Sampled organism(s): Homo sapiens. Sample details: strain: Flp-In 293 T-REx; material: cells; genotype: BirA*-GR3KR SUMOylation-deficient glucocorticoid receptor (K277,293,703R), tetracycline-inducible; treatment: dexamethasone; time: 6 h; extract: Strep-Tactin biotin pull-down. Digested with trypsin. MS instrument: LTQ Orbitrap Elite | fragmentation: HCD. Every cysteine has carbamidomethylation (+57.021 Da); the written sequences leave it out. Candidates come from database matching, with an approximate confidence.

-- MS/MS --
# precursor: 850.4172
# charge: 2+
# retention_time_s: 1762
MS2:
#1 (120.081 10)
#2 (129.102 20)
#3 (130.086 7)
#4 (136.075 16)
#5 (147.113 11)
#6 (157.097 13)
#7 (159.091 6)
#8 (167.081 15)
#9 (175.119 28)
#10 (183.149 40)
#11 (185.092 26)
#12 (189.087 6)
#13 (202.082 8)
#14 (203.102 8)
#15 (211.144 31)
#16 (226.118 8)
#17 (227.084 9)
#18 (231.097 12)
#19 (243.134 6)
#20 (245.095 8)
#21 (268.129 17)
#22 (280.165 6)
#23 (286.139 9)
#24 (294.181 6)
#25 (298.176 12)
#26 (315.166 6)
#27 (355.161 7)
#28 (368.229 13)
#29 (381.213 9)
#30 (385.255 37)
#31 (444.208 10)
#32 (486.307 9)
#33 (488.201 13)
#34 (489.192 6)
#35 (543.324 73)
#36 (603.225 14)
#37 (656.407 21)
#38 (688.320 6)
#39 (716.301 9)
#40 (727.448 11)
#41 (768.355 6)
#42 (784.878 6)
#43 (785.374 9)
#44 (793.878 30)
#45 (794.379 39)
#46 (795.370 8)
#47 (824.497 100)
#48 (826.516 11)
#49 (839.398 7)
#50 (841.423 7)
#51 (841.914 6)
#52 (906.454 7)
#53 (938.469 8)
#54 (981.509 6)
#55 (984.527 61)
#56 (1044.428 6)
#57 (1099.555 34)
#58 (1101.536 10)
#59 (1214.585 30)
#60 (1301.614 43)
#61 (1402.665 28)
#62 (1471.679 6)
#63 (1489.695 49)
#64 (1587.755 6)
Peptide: LPSTSDDCPAIGTPLR
Estimated confidence: 99%
Lower-ranked matches: none
PTMs: only the fixed ones
Theoretical neutral mass: 1698.8247 Da
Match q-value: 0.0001
Source protein: Mediator of RNA polymerase II transcription subunit 1 (MED1, Q15648)
Protein's organism: Homo sapiens
Observed mass: 1698.820 Da
Stretches of unproven order: P14-L15
Annotated peaks: {"175.119": "y1", "385.255": "y3", "486.307": "y4", "543.324": "y5", "656.407": "y6", "727.448": "y7", "824.497": "y8", "984.527": "y9", "1099.555": "y10", "1214.585": "y11", "1301.614": "y12", "1402.665": "y13", "1489.695": "y14", "793.878": "y15^2", "211.144": "b2", "298.176": "b3", "1044.428": "b10", "368.229": "y3-NH3", "1471.679": "y14-H2O", "784.878": "y15-H2O^2", "280.165": "b3-H2O", "381.213": "b4-H2O", "183.149": "a2", "157.097": "internal PS-CO", "167.081": "internal PS-H2O", "185.092": "internal PS", "189.087": "internal ST", "268.129": "internal PST-H2O", "286.139": "internal PST", "488.201": "internal PSTSD", "603.225": "internal PSTSDD", "785.374": "y15-H2O^2 isotope", "794.379": "y15^2 isotope"}